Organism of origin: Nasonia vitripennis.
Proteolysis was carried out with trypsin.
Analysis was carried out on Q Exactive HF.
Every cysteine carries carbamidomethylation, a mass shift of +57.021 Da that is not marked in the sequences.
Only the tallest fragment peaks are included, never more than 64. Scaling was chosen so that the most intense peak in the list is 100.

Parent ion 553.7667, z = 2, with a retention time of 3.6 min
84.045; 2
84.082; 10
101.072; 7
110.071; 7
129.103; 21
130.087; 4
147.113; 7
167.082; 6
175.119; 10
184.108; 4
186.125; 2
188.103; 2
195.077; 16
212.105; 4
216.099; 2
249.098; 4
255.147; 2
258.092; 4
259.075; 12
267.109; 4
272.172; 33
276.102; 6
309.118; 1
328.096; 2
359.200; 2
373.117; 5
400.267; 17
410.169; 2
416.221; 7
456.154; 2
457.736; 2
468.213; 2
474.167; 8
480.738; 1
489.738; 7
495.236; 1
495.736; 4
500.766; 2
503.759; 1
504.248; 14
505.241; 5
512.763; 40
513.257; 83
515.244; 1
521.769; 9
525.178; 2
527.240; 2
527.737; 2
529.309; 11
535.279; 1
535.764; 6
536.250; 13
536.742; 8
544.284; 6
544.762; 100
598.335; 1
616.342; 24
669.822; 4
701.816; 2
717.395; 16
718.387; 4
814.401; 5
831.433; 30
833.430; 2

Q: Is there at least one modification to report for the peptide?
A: Yes. Modification list: oxidation on M2.

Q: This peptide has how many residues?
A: Number of residues: 9.

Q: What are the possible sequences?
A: QM[+15.9949]NTSEKPR
Reliability: 99%
Close rivals: none

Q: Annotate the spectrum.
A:
84.045  E-H2O immonium
84.082  K-NH3 immonium
101.072  a1
175.119  y1
188.103  int(NT-CO)
212.105  b2-CH4SO
216.099  int(NT)
255.147  y2-NH3
258.092  b2-H2O
259.075  b2-NH3
272.172  y2
276.102  b2
359.200  y6^2+
373.117  b3-NH3
400.267  y3
416.221  y7^2+
457.736  y8-CH4SO^2+
474.167  b4-NH3
480.738  y8-H2O^2+
489.738  y8^2+
521.769  prec-CH4SO^2+
529.309  y4
544.762  prec-H2O^2+
598.335  y5-H2O
616.342  y5
717.395  y6
814.401  y7-NH3
831.433  y7

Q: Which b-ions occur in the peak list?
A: b2.

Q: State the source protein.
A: Spectrin beta chain (A0A7M7QIP2), residues 1932 to 1940; number of other genes with the same peptide: 8.

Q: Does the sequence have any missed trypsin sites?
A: Zero.